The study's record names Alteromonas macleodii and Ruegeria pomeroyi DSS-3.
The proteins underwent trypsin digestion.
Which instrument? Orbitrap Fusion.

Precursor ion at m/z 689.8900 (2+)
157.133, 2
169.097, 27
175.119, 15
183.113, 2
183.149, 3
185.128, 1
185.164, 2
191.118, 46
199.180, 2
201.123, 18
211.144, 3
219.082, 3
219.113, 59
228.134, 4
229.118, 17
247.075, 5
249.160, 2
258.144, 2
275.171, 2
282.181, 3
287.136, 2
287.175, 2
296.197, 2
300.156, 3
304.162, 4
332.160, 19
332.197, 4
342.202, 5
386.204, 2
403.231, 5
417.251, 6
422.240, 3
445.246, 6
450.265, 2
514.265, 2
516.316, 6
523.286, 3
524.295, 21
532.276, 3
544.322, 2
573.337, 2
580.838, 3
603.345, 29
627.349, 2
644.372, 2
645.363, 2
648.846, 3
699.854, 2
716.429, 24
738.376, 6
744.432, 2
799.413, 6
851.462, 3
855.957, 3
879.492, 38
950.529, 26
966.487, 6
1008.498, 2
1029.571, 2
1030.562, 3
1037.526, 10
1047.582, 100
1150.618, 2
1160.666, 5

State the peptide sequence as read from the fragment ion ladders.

Precursor: m/z 689.8900; charge: 2+; neutral mass: 1377.765 Da.

Reading the y ions from the C-terminus, with water plus a proton (19.018) as the start:
y1 175.119: +156.101 = R
y2 304.162: +129.043 = E
y3 403.231: +99.069 = V
y4 516.316: +113.085 = L/I
y5 603.345: +87.029 = S
y6 716.429: +113.084 = L/I
y7 879.492: +163.063 = Y
y8 950.529: +71.037 = A
y9 1047.582: +97.053 = P
y10 1160.666: +113.084 = L/I
What is left from the last y ion to MH+: 218.11 = a gap that fits A + F (order open)

Start at 1.007 (a proton) and follow the b series from the N-terminus:
b2 219.113: +218.106 = a gap that fits A + F (order open)
b3 332.197: +113.084 = L/I

From these steps alone: <gap 218.106>LPAYLSLVER. Each L may be isoleucine.

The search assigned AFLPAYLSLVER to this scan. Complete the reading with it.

218.106 Da is AF, whose residues add up to 218.106.
Its calculated mass is 1377.766 Da, and the precursor gives 1377.765.

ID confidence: 0.99
Labelled peaks: internal-PA = 169.097, y1 = 175.119, internal-LS-H2O = 183.113, internal-LP-CO = 183.149, a2 = 191.118, internal-LS = 201.123, internal-LP = 211.144, b2 = 219.113, internal-VE = 229.118, internal-LPA = 282.181, y2-NH3 = 287.136, y2 = 304.162, internal-PAY = 332.160, b3 = 332.197, internal-LVE = 342.202, y3-NH3 = 386.204, y3 = 403.231, internal-LPAY = 445.246, y4 = 516.316, y9²⁺ = 524.295, internal-PAYLS = 532.276, y10²⁺ = 580.838, y5 = 603.345, y11-H2O²⁺ = 645.363, y6 = 716.429, y7 = 879.492, y8 = 950.529, y9-H2O = 1029.571, y9-NH3 = 1030.562, y9 = 1047.582, y10 = 1160.666